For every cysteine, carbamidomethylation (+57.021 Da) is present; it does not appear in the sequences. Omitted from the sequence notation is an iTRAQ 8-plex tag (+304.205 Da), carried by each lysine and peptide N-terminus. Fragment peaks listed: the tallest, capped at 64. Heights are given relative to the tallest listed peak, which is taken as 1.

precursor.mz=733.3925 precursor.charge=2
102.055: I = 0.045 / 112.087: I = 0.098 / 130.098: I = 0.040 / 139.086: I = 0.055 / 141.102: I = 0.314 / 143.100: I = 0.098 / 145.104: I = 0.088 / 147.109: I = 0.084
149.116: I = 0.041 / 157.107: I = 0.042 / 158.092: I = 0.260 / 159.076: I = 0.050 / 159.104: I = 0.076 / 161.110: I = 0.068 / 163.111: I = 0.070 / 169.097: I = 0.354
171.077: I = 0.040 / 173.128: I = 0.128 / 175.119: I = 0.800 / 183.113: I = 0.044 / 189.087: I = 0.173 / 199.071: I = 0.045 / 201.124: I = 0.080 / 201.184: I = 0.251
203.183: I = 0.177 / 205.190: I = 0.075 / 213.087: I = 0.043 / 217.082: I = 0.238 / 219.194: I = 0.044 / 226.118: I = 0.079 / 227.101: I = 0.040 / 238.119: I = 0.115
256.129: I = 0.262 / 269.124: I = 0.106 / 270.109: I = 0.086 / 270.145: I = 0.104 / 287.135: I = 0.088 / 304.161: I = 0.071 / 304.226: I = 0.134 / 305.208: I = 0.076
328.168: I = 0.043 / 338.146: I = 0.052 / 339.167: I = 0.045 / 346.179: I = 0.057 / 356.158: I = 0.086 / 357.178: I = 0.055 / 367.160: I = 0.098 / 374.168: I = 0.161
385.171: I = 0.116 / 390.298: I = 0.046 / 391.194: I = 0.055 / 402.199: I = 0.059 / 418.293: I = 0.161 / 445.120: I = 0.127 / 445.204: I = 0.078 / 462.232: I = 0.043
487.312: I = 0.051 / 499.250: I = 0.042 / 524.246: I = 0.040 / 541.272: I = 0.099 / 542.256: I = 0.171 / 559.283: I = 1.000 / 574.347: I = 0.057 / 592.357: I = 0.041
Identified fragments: 175.119 [y1 +R], 304.161 [y2 +E], 391.194 [y3 +S], 462.232 [y4 +A], 559.283 [y5 +P], 418.293 [b1 +L], 592.357 [b3 +SS], 157.107 [y1-H2O], 158.092 [y1-NH3], 287.135 [y2-NH3], 374.168 [y3-NH3], 445.204 [y4-NH3], 541.272 [y5-H2O], 542.256 [y5-NH3], 487.312 [b2-H2O], 574.347 [b3-H2O], 390.298 [a1], 141.102 [int. PA-CO], 159.076 [int. AS], 169.097 [int. PA], 173.128 [int. SL-CO], 183.113 [int. SL-H2O], 189.087 [int. SE-CO], 199.071 [int. SE-H2O], 201.124 [int. SL], 213.087 [int. DP], 217.082 [int. SE], 238.119 [int. PAS-H2O], 256.129 [int. PAS], 385.171 [int. PASE], 102.055 [imm E], 112.087 [imm R-NH3], 305.208 [whole tag]
Possible identities:
1. LSSLSDPASER, 99%
PTMs: only the fixed ones
Calculated mass: 1464.7727 Da
Cleavages seen: 7 of 10
Precursor neutral mass: 1464.770 Da

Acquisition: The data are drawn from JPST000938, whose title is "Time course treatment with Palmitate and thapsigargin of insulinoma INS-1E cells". Origin (species): Rattus rattus. Sample conditions: material: INS-1E insulinoma cells; strain: INS-1E. The digestion used trypsin. Fragmentation: HCD; instrument: LTQ Orbitrap Velos.